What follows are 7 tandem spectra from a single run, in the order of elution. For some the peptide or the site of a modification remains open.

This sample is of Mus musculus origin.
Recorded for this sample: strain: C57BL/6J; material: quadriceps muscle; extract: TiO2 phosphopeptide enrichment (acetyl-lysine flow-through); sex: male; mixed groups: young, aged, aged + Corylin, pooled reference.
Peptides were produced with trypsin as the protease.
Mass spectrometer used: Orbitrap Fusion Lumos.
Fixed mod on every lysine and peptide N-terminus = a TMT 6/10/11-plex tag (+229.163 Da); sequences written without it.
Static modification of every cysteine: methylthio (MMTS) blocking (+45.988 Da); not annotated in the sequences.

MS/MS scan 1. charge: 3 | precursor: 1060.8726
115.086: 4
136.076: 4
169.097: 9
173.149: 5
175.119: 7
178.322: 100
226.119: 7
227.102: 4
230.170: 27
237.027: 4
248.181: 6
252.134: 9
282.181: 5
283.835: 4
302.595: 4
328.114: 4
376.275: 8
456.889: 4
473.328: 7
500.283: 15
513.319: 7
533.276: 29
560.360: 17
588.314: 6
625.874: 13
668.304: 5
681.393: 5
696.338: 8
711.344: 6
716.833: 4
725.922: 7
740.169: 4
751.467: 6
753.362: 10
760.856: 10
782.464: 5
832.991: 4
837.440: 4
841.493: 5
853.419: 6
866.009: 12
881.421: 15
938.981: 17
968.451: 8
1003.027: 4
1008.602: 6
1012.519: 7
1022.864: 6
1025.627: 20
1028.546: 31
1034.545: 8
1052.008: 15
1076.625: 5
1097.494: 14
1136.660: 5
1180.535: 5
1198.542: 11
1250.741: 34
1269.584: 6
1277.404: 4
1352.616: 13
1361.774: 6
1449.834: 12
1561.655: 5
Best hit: TSDYGQSETAT[Phospho]PALAQPQPAKPVER (near certain, 99%)
Modifications: phosphorylation on T11
Share of listed intensity explained: 46%
Backbone bonds with an ion: 14 of 24
Interpreted peaks: 1250.74 is y9; 533.28 is b3; 230.17 is tag ion; 1025.63 is y7; 881.42 is b6; 500.28 is y4; 1097.49 is b8; 1352.62 is b11-H3PO4; 625.87 is y9++; 1449.83 is y11; 866.01 is y14++; 1198.54 is b9; 753.36 is b5; 968.45 is b7; 696.34 is b4; 513.32 is y7++; 175.12 is y1; 1269.58 is b10; 751.47 is PQPAK internal; 1361.77 is y10-NH3; 853.42 is a6; 1008.60 is y7-NH3; 1180.54 is b9-H2O; 282.18 is PAL internal; 681.39 is y10-NH3++; 1136.66 is y8-NH3; 136.08 is imm(Y)

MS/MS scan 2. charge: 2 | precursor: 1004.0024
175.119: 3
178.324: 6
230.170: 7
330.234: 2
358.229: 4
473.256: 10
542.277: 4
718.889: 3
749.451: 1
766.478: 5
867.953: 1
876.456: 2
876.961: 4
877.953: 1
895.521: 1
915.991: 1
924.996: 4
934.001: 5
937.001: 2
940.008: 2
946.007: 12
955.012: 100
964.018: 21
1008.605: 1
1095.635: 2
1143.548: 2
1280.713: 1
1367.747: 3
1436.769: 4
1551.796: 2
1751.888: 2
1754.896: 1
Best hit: QDS[Phospho]SGQSLESFKR (very likely, 95%)
Modifications: phosphorylation on S3
Share of listed intensity explained: 71%
Backbone bonds with an ion: 9 of 12
Source protein: Myosin-binding protein C, fast-type (Mybpc2, Q5XKE0)
Interpreted peaks: 955.01 is p-H3PO4++; 473.26 is b2; 230.17 is tag ion; 766.48 is y4; 358.23 is b1; 542.28 is b3-H3PO4; 1436.77 is y11-H3PO4; 175.12 is y1; 718.89 is y11-H3PO4++; 1367.75 is y10; 330.23 is a1; 1095.64 is y7; 1143.55 is b9-H3PO4; 1551.80 is y12-H3PO4; 867.95 is b12-H3PO4++; 749.45 is y4-NH3; 1280.71 is y9; 895.52 is y5; 1008.61 is y6

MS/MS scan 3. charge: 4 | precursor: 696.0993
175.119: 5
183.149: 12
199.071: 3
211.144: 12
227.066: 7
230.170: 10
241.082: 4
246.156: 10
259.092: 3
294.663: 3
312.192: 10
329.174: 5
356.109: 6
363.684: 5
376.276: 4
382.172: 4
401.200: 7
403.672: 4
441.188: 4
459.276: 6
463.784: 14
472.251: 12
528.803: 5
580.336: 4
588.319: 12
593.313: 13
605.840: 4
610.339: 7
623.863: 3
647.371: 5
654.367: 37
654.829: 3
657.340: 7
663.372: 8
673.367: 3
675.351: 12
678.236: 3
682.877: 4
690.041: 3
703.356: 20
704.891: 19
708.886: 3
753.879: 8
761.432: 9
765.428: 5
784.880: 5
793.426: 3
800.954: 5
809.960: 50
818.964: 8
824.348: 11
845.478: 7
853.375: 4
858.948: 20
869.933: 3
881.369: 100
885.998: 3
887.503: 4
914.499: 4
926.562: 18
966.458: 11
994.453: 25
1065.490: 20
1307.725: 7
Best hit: TQESCGIAPLTPSQS[Phospho]PKPEAR (likely, 75%); else TQESCGIAPLTPS[Phospho]QSPKPEAR (long shot, 20%)
Localization is not certain.
Source protein: Heat shock 70 kDa protein 12B (Hspa12b, Q9CZJ2)
Interpreted peaks under the best match: 881.37 is b6; 809.96 is y13-H3PO4++; 654.37 is y10-H3PO4++; 994.45 is b7; 1065.49 is b8; 858.95 is y13++; 703.36 is y10++; 704.89 is y11-H3PO4++; 926.56 is y6; 463.78 is y6++; 211.14 is PL internal; 183.15 is PL-CO internal; 472.25 is y4; 675.35 is b4; 588.32 is b3; 824.35 is b5; 966.46 is a7; 312.19 is PLT internal; 230.17 is tag ion; 246.16 is y2; 761.43 is y12-H3PO4++; 753.88 is y11++; 845.48 is y14-H3PO4++; 657.34 is b4-H2O; 1307.73 is y10-H3PO4; 459.28 is b2; 175.12 is y1; 605.84 is y9-H3PO4++; 853.38 is a6; 654.83 is y9++

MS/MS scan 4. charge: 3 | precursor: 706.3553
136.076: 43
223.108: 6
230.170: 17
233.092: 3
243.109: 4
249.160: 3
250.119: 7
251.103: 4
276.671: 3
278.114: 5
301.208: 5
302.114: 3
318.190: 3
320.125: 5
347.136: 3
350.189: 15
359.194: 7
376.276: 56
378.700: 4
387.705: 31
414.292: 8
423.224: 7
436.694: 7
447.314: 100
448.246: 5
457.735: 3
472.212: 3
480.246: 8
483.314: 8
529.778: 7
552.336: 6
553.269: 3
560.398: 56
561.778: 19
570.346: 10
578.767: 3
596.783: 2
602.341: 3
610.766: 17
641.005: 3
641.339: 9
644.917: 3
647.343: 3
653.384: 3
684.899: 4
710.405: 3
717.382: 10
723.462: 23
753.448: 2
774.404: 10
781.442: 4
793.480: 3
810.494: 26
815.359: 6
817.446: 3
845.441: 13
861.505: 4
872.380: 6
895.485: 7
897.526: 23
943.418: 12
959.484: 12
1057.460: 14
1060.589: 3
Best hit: ALS[Phospho]SM[Oxidation]GANYSSYLAK (very likely, 85%); else ALSS[Phospho]M[Oxidation]GANYSSYLAK (long shot, 10%)
Localization is not certain.
Modifications: phosphorylation on S3 and oxidation on M5
Share of listed intensity explained: 69%
Backbone bonds with an ion: 12 of 14
Source protein: Troponin T, fast skeletal muscle (Tnnt3, Q9QZ47)
Interpreted peaks under the best match: 447.31 is y2; 376.28 is y1; 560.40 is y3; 136.08 is imm(Y); 810.49 is y5; 723.46 is y4; 897.53 is y6; 230.17 is tag ion; 1057.46 is b8; 845.44 is b7-H3PO4; 959.48 is b8-H3PO4; 943.42 is b7; 570.35 is b4-H3PO4; 717.38 is b5-H3PO4; 774.40 is b6-H3PO4; 483.31 is b3-H3PO4; 414.29 is b2; 250.12 is NY-CO internal; 223.11 is YS-CO internal; 815.36 is b5; 872.38 is b6; 278.11 is NY internal; 301.21 is b1; 251.10 is YS internal; 243.11 is GAN internal; 1060.59 is y7; 233.09 is YS-H2O internal

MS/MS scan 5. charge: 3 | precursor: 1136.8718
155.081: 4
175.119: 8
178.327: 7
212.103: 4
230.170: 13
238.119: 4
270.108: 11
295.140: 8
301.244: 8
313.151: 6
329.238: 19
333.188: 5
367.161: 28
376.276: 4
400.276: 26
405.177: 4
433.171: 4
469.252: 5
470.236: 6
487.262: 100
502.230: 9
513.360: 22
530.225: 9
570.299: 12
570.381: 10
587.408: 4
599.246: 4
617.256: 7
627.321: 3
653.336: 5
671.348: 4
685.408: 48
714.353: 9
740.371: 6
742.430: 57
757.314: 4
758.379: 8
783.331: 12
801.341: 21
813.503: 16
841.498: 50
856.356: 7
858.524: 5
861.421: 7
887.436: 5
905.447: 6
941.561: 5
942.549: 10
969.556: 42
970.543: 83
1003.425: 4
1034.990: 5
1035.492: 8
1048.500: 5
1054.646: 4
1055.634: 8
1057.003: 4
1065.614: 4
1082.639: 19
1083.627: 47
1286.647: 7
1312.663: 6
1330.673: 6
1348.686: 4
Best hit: VALGDGVQLPPGDYSTT[Phospho]PGGTLFSTT[Phospho]PGGTR (long shot, 35%); else VALGDGVQLPPGDY[Phospho]STTPGGTLFSTT[Phospho]PGGTR (long shot, 35%); else VALGDGVQLPPGDYS[Phospho]TTPGGTLFSTT[Phospho]PGGTR (long shot, 15%); else VALGDGVQLPPGDYST[Phospho]TPGGTLFSTT[Phospho]PGGTR (long shot, 10%)
Localization is not certain.
Source protein: Eukaryotic translation initiation factor 4E-binding protein 1 (Eif4ebp1, Q60876)
Interpreted peaks under the best match: 487.26 is y5; 742.43 is b6; 841.50 is b7; 685.41 is b5; 969.56 is b8; 367.16 is PPGD internal; 400.28 is b2; 513.36 is b3; 329.24 is b1; 1082.64 is b9; 813.50 is a7; 230.17 is tag ion; 570.30 is y6-H3PO4; 270.11 is PGD internal; 570.38 is b4; 530.23 is PPGDY internal; 175.12 is y1; 301.24 is a1; 758.38 is y8-H3PO4; 617.26 is PPGDYS internal; 856.36 is y8; 1330.67 is y14-H3PO4; 905.45 is y9-H3PO4; 313.15 is PGGT internal; 470.24 is y5-NH3; 333.19 is y3; 469.25 is y5-H2O; 941.56 is a8; 212.10 is PGG internal; 433.17 is PGDY internal; 155.08 is PG internal; 1065.61 is b9-NH3; 1003.43 is y9; 1054.65 is a9; 671.35 is y7-H3PO4

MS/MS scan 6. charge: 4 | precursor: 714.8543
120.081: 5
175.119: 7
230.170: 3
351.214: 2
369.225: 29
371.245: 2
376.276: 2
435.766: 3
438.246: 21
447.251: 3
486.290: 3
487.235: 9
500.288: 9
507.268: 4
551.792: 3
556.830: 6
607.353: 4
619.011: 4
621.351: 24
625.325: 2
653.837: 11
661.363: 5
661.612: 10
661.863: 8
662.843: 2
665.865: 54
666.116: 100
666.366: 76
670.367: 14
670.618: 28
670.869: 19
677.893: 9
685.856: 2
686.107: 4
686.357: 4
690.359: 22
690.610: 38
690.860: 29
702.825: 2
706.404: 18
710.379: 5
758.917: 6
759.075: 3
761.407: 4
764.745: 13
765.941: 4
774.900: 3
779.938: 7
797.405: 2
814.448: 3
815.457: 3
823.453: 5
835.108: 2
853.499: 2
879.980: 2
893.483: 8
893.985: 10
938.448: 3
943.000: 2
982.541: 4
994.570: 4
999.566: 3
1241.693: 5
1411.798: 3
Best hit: LRLEEELELGFSAS[Phospho]PPSRS[Phospho]PPR (likely, 70%); else LRLEEELELGFSAS[Phospho]PPS[Phospho]RSPPR (long shot, 20%); else LRLEEELELGFS[Phospho]ASPPSRS[Phospho]PPR (long shot, 5%)
Localization is not certain.
Source protein: Titin (Ttn, A2ASS6)
Interpreted peaks under the best match: 690.61 is p-H3PO4++++ isotope; 690.86 is p-H3PO4++++ 2nd isotope; 369.23 is y3; 621.35 is b8++; 690.36 is p-H3PO4++++; 438.25 is y4-H3PO4; 706.40 is b10++; 893.99 is b14-H3PO4++ isotope; 500.29 is b6++; 487.24 is y8++; 677.89 is b9++; 893.48 is b14-H3PO4++; 175.12 is y1; 779.94 is b11++; 556.83 is b7++; 120.08 is imm(F); 823.45 is b12++; 1241.69 is b8; 982.54 is b6-NH3; 435.77 is b5++; 999.57 is b6; 814.45 is b12-H2O++; 1411.80 is b10; 230.17 is tag ion; 371.25 is b4++; 702.83 is y13-H3PO4++; 853.50 is b5-NH3; 351.21 is y3-H2O

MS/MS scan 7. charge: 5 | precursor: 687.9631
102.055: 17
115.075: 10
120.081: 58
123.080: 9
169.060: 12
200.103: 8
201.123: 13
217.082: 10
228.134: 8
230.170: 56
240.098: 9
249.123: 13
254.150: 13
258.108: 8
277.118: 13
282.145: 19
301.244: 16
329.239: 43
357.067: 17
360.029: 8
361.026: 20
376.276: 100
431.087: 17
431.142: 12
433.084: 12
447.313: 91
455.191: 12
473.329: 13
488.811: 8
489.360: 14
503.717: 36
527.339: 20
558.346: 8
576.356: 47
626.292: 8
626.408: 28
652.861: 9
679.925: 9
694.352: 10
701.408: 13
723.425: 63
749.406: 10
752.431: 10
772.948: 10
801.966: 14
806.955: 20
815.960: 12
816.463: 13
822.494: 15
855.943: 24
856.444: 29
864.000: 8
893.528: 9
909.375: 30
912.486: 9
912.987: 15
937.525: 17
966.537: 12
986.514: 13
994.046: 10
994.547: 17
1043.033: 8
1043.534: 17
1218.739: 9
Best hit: VPTVPPRPGS[Phospho]SLSGSIENLESEAVFEAK (long shot, 35%); else VPTVPPRPGSS[Phospho]LSGSIENLESEAVFEAK (long shot, 35%); else VPTVPPRPGSSLSGS[Phospho]IENLESEAVFEAK (long shot, 10%); else VPTVPPRPGSSLS[Phospho]GSIENLESEAVFEAK (long shot, 5%)
Localization is not certain.
Source protein: Striated muscle-specific serine/threonine-protein kinase (Speg, Q62407)
Interpreted peaks under the best match: 376.28 is y1; 447.31 is y2; 723.43 is y4; 120.08 is imm(F); 230.17 is tag ion; 576.36 is y3; 329.24 is b1; 856.44 is b15-H2O++ isotope; 626.41 is b4; 855.94 is b15-H2O++; 527.34 is b3; 102.06 is imm(E); 1043.53 is b18++ isotope; 994.55 is b18-H3PO4++ isotope; 301.24 is a1; 822.49 is y5; 912.99 is b16-H2O++ isotope; 201.12 is TV internal; 816.46 is b15-H3PO4++ isotope; 249.12 is FE-CO internal; 277.12 is FE internal; 815.96 is b15-H3PO4++; 217.08 is ES internal; 994.05 is b18-H3PO4++; 749.41 is b12++; 912.49 is b16-H2O++; 893.53 is y6; 488.81 is b7++; 228.13 is NL internal; 1043.03 is b18++; 558.35 is y3-H2O